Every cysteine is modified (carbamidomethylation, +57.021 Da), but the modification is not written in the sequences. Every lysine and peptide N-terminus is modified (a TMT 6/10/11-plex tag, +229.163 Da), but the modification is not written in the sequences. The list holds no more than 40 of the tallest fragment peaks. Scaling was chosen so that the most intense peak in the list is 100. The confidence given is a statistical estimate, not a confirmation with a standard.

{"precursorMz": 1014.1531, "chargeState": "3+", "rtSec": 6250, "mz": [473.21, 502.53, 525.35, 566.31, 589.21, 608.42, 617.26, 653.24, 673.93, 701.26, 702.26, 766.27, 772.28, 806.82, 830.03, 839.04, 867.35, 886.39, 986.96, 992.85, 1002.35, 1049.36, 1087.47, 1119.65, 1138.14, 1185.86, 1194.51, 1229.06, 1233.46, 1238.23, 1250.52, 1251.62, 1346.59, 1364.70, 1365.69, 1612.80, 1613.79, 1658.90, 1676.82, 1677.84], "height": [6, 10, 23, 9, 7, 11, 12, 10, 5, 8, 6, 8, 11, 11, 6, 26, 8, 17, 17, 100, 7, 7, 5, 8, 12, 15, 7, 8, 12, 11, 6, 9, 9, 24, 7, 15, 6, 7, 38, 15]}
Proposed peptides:
- ENPMANYTTIPTEVMDHTISPFM(+15.99)R | near certain, 99%
Formula: C129[13C]4H207N32[15N]O42S3; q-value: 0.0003; Residues the ladder does not order: E1-N2, P3-M4, P11-V14, D16-H17, P21-R24
Explained peaks: b2 at 473.21; b7(2+) at 525.35; y4 at 566.31; y5 at 653.24; b4 at 701.26; y6 at 766.27; b5 at 772.28; y14-H2O(2+) at 830.03; y14(2+) at 839.04; y7 at 867.35; b6 at 886.39; b7 at 1049.36; b17(2+) at 1087.47; y9 at 1119.65; b18(2+) at 1138.14; b19-H2O(2+) at 1185.86; b19(2+) at 1194.51; b20-H2O(2+) at 1229.06; y10-NH3 or b9-H2O at 1233.46; b20(2+) at 1238.23; y10 at 1250.52; b9 at 1251.62; b10-H2O at 1346.59; b10 at 1364.70; b10 13C at 1365.69; y14-H2O at 1658.90; y14 at 1676.82; y14 13C at 1677.84

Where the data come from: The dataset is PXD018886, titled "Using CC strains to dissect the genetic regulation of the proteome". Sample from Mus musculus. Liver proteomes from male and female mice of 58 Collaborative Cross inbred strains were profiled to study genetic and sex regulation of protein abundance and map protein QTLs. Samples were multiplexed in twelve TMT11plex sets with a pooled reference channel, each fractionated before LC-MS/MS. Sample conditions: material: liver; strain: Collaborative Cross inbred strains (mixed); mixed: 10 Collaborative Cross mice of both sexes plus pooled reference channel. Proteolysis: trypsin. Precursors were fragmented using CID; instrument: Orbitrap Fusion Lumos. Expect fragment mass errors of up to 0.5 m/z.